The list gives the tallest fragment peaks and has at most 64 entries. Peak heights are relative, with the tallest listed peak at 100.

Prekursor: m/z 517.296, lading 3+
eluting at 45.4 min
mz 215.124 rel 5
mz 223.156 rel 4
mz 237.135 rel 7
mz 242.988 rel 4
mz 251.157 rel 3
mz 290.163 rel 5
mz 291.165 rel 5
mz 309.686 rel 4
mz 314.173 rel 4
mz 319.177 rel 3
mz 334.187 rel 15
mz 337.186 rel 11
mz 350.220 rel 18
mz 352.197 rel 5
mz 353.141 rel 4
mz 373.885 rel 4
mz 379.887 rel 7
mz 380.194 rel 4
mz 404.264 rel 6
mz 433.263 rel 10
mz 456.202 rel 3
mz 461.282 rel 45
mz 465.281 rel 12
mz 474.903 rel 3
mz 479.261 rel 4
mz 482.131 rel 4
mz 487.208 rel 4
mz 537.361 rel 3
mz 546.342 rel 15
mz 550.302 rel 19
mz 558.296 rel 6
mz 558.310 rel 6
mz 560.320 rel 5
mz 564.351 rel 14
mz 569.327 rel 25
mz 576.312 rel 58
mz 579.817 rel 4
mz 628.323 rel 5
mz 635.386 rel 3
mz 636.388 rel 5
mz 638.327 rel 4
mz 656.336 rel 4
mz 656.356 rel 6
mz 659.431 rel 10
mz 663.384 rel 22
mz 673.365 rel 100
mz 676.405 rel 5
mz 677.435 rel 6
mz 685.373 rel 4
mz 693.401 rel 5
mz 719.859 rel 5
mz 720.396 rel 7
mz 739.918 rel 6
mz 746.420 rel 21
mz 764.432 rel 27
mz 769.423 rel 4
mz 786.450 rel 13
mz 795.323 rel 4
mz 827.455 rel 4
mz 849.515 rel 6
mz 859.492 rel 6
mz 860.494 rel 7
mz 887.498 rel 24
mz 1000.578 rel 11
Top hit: AEIVHLTLPDGTKR
Confidence: 99%
Formula: C68H116N20O21
Theoretical neutral mass: 1548.8624 Da
Explained intensity: 70%
Bonds covered: 10 of 13
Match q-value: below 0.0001
From protein: V-type proton ATPase subunit B, brain isoform (ATP6V1B2, P21281)
Species: Homo sapiens
Measured neutral mass: 1548.866 Da
Residues the ladder does not order: E2-I3, T12-R14
Assigned peaks:
mz 215.124 rel 5 ion n/a
mz 223.156 rel 4 ion n/a
mz 237.135 rel 7 ion int VH
mz 242.988 rel 4 ion n/a
mz 251.157 rel 3 ion n/a
mz 290.163 rel 5 ion n/a
mz 291.165 rel 5 ion n/a
mz 309.686 rel 4 ion n/a
mz 314.173 rel 4 ion b(3)
mz 319.177 rel 3 ion n/a
mz 334.187 rel 15 ion int HLT-18
mz 337.186 rel 11 ion y(6)^2
mz 350.220 rel 18 ion int IVH
mz 352.197 rel 5 ion int HLT
mz 353.141 rel 4 ion n/a
mz 373.885 rel 4 ion n/a
mz 379.887 rel 7 ion n/a
mz 380.194 rel 4 ion n/a
mz 404.264 rel 6 ion y(3)
mz 433.263 rel 10 ion n/a
mz 456.202 rel 3 ion n/a
mz 461.282 rel 45 ion y(4)
mz 465.281 rel 12 ion int HLTL
mz 474.903 rel 3 ion n/a
mz 479.261 rel 4 ion int EIVH
mz 482.131 rel 4 ion n/a
mz 487.208 rel 4 ion n/a
mz 537.361 rel 3 ion n/a
mz 546.342 rel 15 ion n/a
mz 550.302 rel 19 ion b(5)
mz 558.296 rel 6 ion y(5)-18
mz 558.310 rel 6 ion n/a
mz 560.320 rel 5 ion y(10)-18^2
mz 564.351 rel 14 ion n/a
mz 569.327 rel 25 ion y(10)^2
mz 576.312 rel 58 ion y(5)
mz 579.817 rel 4 ion n/a
mz 628.323 rel 5 ion n/a
mz 635.386 rel 3 ion a(6)
mz 636.388 rel 5 ion n/a
mz 638.327 rel 4 ion n/a
mz 656.336 rel 4 ion y(6)-17
mz 656.356 rel 6 ion n/a
mz 659.431 rel 10 ion n/a
mz 663.384 rel 22 ion b(6)
mz 673.365 rel 100 ion y(6)
mz 676.405 rel 5 ion n/a
mz 677.435 rel 6 ion n/a
mz 685.373 rel 4 ion n/a
mz 693.401 rel 5 ion n/a
mz 719.859 rel 5 ion n/a
mz 720.396 rel 7 ion n/a
mz 739.918 rel 6 ion y(13)^2
mz 746.420 rel 21 ion b(7)-18
mz 764.432 rel 27 ion b(7)
mz 769.423 rel 4 ion y(7)-17
mz 786.450 rel 13 ion y(7)
mz 795.323 rel 4 ion n/a
mz 827.455 rel 4 ion n/a
mz 849.515 rel 6 ion n/a
mz 859.492 rel 6 ion n/a
mz 860.494 rel 7 ion n/a
mz 887.498 rel 24 ion y(8)
mz 1000.578 rel 11 ion y(9)

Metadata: The specimen is from Homo sapiens. Sample details: material: cerebral cortex; clinical group: Alzheimer disease; extract: sarkosyl-insoluble fraction. The protease here was trypsin. MS instrument: timsTOF Pro.